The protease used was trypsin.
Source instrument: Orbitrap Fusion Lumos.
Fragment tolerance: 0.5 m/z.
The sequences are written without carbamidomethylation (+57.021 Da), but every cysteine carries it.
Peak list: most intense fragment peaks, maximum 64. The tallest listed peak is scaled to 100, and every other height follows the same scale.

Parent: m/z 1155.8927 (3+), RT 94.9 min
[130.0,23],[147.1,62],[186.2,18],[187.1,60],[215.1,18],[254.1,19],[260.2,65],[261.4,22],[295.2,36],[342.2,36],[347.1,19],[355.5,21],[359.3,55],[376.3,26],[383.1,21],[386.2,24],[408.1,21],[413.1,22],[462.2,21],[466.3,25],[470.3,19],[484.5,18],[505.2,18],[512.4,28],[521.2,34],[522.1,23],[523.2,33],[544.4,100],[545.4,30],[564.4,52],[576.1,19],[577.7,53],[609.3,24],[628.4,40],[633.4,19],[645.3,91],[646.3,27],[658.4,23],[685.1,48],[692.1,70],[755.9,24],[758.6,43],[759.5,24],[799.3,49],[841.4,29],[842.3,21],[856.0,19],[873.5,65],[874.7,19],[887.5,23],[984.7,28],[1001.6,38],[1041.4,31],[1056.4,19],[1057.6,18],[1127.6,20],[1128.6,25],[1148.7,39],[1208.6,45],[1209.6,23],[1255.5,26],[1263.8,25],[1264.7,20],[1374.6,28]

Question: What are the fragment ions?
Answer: y(5) = 544.4, y(6) = 645.3, y(8) = 873.5, y(2) = 260.2, y(1) = 147.1, a(2) = 187.1, y(3) = 359.3, b(11)^2 = 564.4, b(15)^2 = 799.3, b(13)^2 = 685.1, y(7) = 758.6, b(12)^2 or y(6)-NH3 = 628.4, y(10) = 1148.7, y(9) = 1001.6, y(5) M+1 = 545.4, b(8) = 841.4, y(12)-NH3 = 1374.6, y(6) M+1 = 646.3, b(12) = 1255.5, y(11) = 1263.8, y(7) M+1 = 759.5, y(11) M+1 = 1264.7, b(11) = 1127.6, b(10) = 1056.4, b(5)^2 = 254.1, y(8) M+1 = 874.7, y(4)-NH3 = 470.3, b(2) = 215.1

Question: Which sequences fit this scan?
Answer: DVPGHTSFTNAQLLDIM[+15.9949]M[+15.9949]AQDFQDLTGQVIK
ID confidence: confident

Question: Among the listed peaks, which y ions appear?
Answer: y1, y2, y3, y5, y6, y7, y8, y9, y10 and y11.

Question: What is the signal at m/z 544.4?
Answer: The m/z 544.4 peak is y(5), meaning the last 5 residues (GQVIK), charge 1+.

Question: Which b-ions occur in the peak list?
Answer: b2, b5, b8, b10, b11, b12, b13 and b15.

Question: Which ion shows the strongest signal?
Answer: m/z 544.4 is identified as y(5), representing the last 5 residues (GQVIK), charge 1+.